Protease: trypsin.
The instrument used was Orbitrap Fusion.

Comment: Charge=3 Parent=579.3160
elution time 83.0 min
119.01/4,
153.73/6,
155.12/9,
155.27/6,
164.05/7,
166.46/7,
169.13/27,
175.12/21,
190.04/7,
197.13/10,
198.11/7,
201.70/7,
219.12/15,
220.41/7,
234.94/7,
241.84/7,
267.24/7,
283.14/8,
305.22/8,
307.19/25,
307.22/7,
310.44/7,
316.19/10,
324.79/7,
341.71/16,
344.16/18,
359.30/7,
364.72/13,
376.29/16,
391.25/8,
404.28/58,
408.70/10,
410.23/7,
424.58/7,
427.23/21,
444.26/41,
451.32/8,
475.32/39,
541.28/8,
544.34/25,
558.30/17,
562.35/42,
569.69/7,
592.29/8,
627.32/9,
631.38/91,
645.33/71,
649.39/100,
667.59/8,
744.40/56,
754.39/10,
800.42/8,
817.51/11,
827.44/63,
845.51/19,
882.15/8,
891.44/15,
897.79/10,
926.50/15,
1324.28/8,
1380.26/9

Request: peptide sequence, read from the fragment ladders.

The precursor at m/z 579.3160 with charge 3+ has a neutral mass of 1734.926 Da.

y ladder as read from the C-terminus, with water plus a proton (19.018) as the base:
y1 175.12: +156.10 = R
y(n) 444.26: +269.14 = an open gap
y(n) 558.30: +114.04 = N
y(n) 645.33: +87.03 = S
y(n) 744.40: +99.07 = V
y(n) 891.44: +147.04 = M(+15.99)
Difference between MH+ and the last y ion: 844.49 = an open gap

b series from the N-terminal end, starting value H+ (1.007):
b1 404.28: +403.27 = V with the terminal +304.21
b2 475.32: +71.04 = A
b3 562.35: +87.03 = S
b4 649.39: +87.04 = S
b6 845.51: +196.12 = tentatively P + V, order unknown

What the steps support is [TMTpro]-VASS<196.12>M[Oxidation]VSN<269.14>R; they leave the rest open.

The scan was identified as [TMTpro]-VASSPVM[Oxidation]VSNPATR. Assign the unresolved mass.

196.12: PV, 196.121 by calculation
269.14: PAT, 269.138 by calculation
The peptide's calculated mass is 1734.926 Da.

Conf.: 99%
Assignments:
169.13	internal-PV-CO
175.12	y_1+
197.13	internal-PV
283.14	internal-NPA
305.22	intact tag
344.16	internal-PVM[Oxidation]
376.29	a_1+
404.28	b_1+
427.23	y_4-NH3+
444.26	y_4+
475.32	b_2+
541.28	y_5-NH3+
544.34	b_3-H2O+
558.30	y_5+
562.35	b_3+
627.32	y_6-H2O+
631.38	b_4-H2O+
645.33	y_6+
649.39	b_4+
744.40	y_7+
817.51	a_6+
827.44	y_8-CH4SO+
845.51	b_6+
891.44	y_8+
926.50	y_9-CH4SO+